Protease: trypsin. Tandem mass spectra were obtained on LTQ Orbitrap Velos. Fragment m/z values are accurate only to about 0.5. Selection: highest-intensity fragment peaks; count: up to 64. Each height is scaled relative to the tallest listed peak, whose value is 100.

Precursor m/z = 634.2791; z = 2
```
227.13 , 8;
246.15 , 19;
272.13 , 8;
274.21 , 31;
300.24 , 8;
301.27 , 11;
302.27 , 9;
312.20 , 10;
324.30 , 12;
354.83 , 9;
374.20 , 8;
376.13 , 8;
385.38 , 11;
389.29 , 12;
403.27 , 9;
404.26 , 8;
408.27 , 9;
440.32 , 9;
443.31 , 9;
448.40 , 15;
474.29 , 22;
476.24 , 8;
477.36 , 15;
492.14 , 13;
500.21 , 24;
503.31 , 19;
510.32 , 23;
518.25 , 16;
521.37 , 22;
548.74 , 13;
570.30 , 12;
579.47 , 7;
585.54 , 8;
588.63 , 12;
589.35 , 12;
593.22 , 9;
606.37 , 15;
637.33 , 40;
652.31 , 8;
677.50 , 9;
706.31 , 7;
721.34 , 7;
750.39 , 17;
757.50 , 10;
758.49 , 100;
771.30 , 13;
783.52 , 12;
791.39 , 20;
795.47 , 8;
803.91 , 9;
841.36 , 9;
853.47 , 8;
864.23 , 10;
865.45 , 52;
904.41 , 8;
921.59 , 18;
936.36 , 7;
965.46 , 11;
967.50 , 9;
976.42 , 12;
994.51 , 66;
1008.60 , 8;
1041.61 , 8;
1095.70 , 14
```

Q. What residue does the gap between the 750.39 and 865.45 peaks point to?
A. The difference is 115.06, which corresponds to aspartate (D), residue mass 115.03.

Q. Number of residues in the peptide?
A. 10 residues long.

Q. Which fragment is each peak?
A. y3 = 376.13; y4 = 477.36; y5 = 637.33; y6 = 750.39; y7 = 865.45; y8 = 994.51; b2 = 274.21; b3 = 403.27; b4 = 518.25; b6 = 791.39; b4-H2O = 500.21; a2 = 246.15

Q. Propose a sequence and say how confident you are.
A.
- C(cam)LEDLC(cam)TNSR, 0.99

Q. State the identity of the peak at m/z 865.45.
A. At m/z 865.45: y7, corresponding to the last 7 residues (DLCTNSR), charge 1+.

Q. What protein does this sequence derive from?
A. Clathrin heavy chain (CGC21_13165, E9BTM9), residues 683 to 692 (shared; other genes: 4).